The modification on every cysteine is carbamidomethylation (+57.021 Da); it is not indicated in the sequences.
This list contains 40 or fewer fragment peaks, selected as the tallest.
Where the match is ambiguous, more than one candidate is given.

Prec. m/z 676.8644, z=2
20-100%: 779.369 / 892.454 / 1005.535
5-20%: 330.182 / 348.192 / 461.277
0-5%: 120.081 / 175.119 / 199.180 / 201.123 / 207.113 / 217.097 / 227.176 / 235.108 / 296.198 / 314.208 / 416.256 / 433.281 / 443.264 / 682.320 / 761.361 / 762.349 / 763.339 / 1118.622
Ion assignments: 120.081 = imm. F; 175.119 = y1; 199.180 = internal IL-CO; 201.123 = internal SI; 207.113 = a2; 217.097 = b2-H2O; 227.176 = internal IL; 235.108 = b2; 296.198 = internal SIL-H2O; 314.208 = internal SIL; 330.182 = b3-H2O; 348.192 = b3; 433.281 = a4; 443.264 = b4-H2O; 461.277 = b4; 682.320 = y5; 761.361 = y6-H2O; 762.349 = y6-NH3; 779.369 = y6; 892.454 = y7; 1005.535 = y8; 1118.622 = y9
Possible peptides: {"FSILLPTYNER": "99%"}
Modifications: none; Precursor error: +0.5 ppm; Share of listed intensity explained: 98%; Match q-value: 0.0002; Protein: Dolichol-phosphate mannosyltransferase subunit 1 (LOC113494321, A0A7E5VJP1); Residues: 16-26; Species: Trichoplusia ni; Neutral mass: 1351.714 Da; Stretches of unproven order: F1-S2, T7-E10

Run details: Organisms in this study: Spodoptera frugiperda and Trichoplusia ni. Sample details: strain: High Five; material: cells; extract: tryptic peptides, high pH reversed-phase prefractionated; method: MaxQuant Andromeda peak list, HCD FTMS. Digestion was done with trypsin. Fragment m/z values are singly charged equivalents where a charge could be assigned, and as recorded otherwise.